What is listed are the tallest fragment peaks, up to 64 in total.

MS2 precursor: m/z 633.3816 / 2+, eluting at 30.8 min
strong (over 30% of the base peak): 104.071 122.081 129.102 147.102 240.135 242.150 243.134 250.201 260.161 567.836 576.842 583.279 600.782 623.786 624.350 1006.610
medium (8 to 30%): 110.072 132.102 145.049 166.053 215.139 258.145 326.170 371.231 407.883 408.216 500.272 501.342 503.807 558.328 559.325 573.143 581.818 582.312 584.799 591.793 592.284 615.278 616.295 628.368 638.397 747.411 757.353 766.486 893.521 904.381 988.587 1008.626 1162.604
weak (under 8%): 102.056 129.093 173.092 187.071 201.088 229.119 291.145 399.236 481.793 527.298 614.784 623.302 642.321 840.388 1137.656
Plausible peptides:
1. KELEKHKIQL [0.99]
Mods: none
Chemical formula: C57H100N16O16
Mass error: -1.3 ppm
Matched intensity: 34%
Backbone bonds with an ion: 9 of 9
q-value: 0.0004
Order not shown by the fragments: none
Identified fragments: y1+ = 132.102; y2+ = 260.161; y4+ = 501.342; y5+ = 638.397; y6+ = 766.486; y8+ = 1008.626; y9+ = 1137.656; b2+ = 258.145; b3+ = 371.231; b4+ = 500.272; b5+ = 628.368; b7+ = 893.521; b8+ = 1006.610; b8++ = 503.807; b9++ = 567.836; y2-H2O+ = 242.150; y2-NH3+ = 243.134; b2-H2O+ = 240.135; b6-H2O+ = 747.411; b8-H2O+ = 988.587; b9-NH3++ = 559.325; immonium E = 102.056; immonium H = 110.072

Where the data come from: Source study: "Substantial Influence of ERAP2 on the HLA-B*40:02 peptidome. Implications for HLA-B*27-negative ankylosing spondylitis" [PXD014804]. The sample comes from Homo sapiens. Conditions of this sample: strain: HMy2.C1R transfected with HLA-B*40:02; material: B lymphoblastoid cells; extract: HLA class I-bound peptides (W6/32 immunoaffinity, acid elution). No digest: the peptides were measured without adding a protease. MS/MS on Q Exactive, fragmentation by HCD.